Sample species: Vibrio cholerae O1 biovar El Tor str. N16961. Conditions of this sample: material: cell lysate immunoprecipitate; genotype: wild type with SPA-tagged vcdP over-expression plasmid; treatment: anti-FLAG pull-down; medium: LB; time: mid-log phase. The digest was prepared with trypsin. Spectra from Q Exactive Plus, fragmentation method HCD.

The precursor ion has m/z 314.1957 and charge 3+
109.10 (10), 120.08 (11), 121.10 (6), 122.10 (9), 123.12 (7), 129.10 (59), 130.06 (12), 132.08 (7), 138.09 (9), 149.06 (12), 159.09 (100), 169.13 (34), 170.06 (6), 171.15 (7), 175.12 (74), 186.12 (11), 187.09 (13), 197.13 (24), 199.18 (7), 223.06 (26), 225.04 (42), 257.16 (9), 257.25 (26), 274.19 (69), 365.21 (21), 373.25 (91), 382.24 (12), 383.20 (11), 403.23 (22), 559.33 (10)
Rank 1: GKPVWVVR
Confidence: confident, 99%
Modified residues: none; Formula: C45H73N13O9; Calculated monoisotopic mass: 939.5654 Da; Intensity explained: 61%; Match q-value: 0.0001; Source protein: Ubiquinol-cytochrome c reductase iron-sulfur subunit (VC_0573, Q9KUE8); Location: 69-76; Organism: Vibrio cholerae; Measured neutral mass: 939.565 Da
Annotation: {"y1+ +R": 175.12, "y2+ +V": 274.19, "y3+ +V": 373.25, "y4+ +W": 559.33, "b2+ +GK": 186.12, "b4+ +PV": 382.24, "y2-NH3+": 257.16, "b4-NH3+": 365.21, "internal PV-CO": 169.13, "internal PV": 197.13, "internal PVW": 383.20, "W immonium": 159.09}